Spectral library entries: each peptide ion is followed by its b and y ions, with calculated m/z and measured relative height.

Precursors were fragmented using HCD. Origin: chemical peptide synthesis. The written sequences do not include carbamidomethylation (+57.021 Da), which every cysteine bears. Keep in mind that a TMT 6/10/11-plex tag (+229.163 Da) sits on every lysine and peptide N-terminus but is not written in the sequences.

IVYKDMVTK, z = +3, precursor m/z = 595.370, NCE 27
539.339:100 b5²⁺
707.432:39 y4
721.428:30 y8²⁺
590.362:24 y6²⁺
604.859:21 b6²⁺
343.254:19 b1
654.393:16 b7²⁺
671.894:15 y7²⁺
477.323:13 y2
481.826:11 b4²⁺
376.276:8 y1
442.323:7 b2
822.459:5 y5
704.917:3 b8²⁺

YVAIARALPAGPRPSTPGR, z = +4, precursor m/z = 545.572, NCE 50
563.339:100 b3
175.119:73 y1
492.302:66 b2
393.234:64 b1
614.326:55 y6
676.423:38 b4
329.193:36 y3
452.284:29 b6²⁺
544.345:24 b8²⁺
517.273:18 y5
747.460:16 b5
487.803:13 b7²⁺
546.799:11 y11²⁺
656.901:11 b11²⁺
628.390:8 b10²⁺
430.241:7 y4
434.243:7 y8²⁺
638.860:6 y13²⁺
592.871:5 b9²⁺
603.341:4 y12²⁺
232.140:3 y2

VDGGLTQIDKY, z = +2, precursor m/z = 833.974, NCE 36
539.339:100 y2
444.266:71 b2
1128.610:54 b9
900.499:33 b7
654.366:31 y3
1223.683:29 y9
671.393:23 b5
329.239:21 b1
558.308:21 b4
772.440:21 b6
895.509:17 y5
1338.710:17 y10
996.556:15 y6
1013.583:15 b8
743.438:12 b10²⁺
501.287:8 b3

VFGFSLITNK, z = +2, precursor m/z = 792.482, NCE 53
329.239:100 b1
533.328:34 b3
476.307:29 b2
680.397:20 b4
376.276:17 y1
767.429:16 b5
490.319:8 y2
591.366:7 y3
704.450:2 y4
880.513:2 b6

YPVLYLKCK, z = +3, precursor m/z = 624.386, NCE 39
393.234:100 b1
739.962:99 y8²⁺
536.306:31 y2
641.901:27 y6²⁺
376.276:20 y1
585.359:19 y5²⁺
589.355:17 b3
702.439:16 b4
503.828:12 y4²⁺
893.564:9 y3
865.502:8 b5
1169.712:8 y5
447.286:7 y3²⁺
691.436:7 y7²⁺
1006.648:7 y4
490.286:6 b2
668.426:6 b7²⁺
1282.796:5 y6
978.586:4 b6
748.441:1 b8²⁺
1381.864:1 y7